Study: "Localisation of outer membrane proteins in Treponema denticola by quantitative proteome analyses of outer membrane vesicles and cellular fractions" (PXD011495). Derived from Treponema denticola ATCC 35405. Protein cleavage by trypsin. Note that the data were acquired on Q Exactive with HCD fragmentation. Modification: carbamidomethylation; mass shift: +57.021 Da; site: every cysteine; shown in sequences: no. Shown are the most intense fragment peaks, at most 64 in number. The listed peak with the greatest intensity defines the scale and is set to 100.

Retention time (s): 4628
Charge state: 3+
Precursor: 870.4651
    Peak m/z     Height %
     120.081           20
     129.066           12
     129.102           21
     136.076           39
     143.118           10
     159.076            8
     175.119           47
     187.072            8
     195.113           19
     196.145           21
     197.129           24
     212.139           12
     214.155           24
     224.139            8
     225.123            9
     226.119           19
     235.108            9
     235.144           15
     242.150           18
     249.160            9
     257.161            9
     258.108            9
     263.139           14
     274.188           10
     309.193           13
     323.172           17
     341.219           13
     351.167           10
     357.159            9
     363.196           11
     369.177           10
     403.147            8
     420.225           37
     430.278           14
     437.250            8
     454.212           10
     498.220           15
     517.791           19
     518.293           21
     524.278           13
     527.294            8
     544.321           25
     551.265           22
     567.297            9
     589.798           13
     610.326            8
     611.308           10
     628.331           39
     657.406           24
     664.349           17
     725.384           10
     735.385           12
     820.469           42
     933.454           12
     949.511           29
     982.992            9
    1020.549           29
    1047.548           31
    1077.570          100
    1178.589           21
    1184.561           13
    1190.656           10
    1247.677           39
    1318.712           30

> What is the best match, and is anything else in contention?
KEEIQPPPQMIAGIGAEYINGVVR
Posterior probability: 99%

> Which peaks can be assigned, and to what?
129.07 internal AG
136.08 imm. Y
175.12 y(1)
195.11 internal PP
214.16 internal IQ-CO
226.12 internal QP
242.15 internal IQ
257.16 y(2)-NH3
258.11 internal GAE
274.19 y(2)
323.17 internal QPP
357.16 internal PQM
363.20 b(6)++
369.18 b(3)-H2O
420.23 internal QPPP
430.28 y(4)
454.21 internal PPQM
524.28 b(9)++
527.29 y(5)-NH3
544.32 y(5)
551.27 internal PPPQM
567.30 internal PPQMI
589.80 b(10)++
610.33 b(5)-H2O
611.31 b(5)-NH3
628.33 b(5)
657.41 y(6)
664.35 internal PPPQMI
725.38 b(6)
820.47 y(7)
949.51 y(8)
1020.55 y(9)
1047.55 b(9)
1077.57 y(10)
1178.59 b(10)
1190.66 y(11)
1247.68 y(12)
1318.71 y(13)